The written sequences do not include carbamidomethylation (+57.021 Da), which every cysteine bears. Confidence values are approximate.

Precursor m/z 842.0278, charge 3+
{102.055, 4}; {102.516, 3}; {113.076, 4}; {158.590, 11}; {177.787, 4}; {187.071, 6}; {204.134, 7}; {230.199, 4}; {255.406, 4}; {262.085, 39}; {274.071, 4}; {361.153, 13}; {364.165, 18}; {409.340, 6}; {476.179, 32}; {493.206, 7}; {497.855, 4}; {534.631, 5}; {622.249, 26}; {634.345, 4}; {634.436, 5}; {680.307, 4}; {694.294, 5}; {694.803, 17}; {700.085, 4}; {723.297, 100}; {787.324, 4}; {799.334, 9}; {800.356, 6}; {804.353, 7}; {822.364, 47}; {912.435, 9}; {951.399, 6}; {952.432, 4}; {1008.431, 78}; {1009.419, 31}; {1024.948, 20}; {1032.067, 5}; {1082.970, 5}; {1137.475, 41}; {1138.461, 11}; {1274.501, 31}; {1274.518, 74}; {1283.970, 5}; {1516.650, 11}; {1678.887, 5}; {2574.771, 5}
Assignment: NM(ox)VDPKDIDDDLEGEVTEECGK
Est. probability: 99%
Lower-ranked matches: none found
Calculated mass: 2523.0629 Da; Precursor error: -0.5 ppm; Bond coverage: 13 of 21; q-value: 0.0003; Protein: Poly(U)-binding-splicing factor PUF60 (PUF60, Q9UHX1); Taxon: Homo sapiens; Order not fixed by the main ion series: N1-M2, P5-D11, G21-K22
Assignments: 204.134 is y2 | 364.165 is y3 | 493.206 is y4 | 622.249 is y5 | 723.297 is y6 | 822.364 is y7 | 951.399 is y8 | 1008.431 is y9 | 1137.475 is y10 | 1024.948 is y18++ | 262.085 is b2 | 361.153 is b3 | 476.179 is b4 | 1274.518 is b11 | 1516.650 is b13 | 804.353 is y7-H2O | 799.334 is b7-NH3 | 187.071 is internal EG | 102.055 is E immonium

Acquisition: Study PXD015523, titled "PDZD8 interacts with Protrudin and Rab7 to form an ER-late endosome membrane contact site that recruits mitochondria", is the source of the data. Sample species: Homo sapiens. Sample conditions: strain: HCT116; material: cells; treatment: DSP crosslinking; extract: immunoprecipitation, on-bead tryptic digest. The proteins underwent trypsin digestion. Measured on Q Exactive Plus. Peaks come from MaxQuant's processed lists, in which most multiply charged fragments are given as 1+.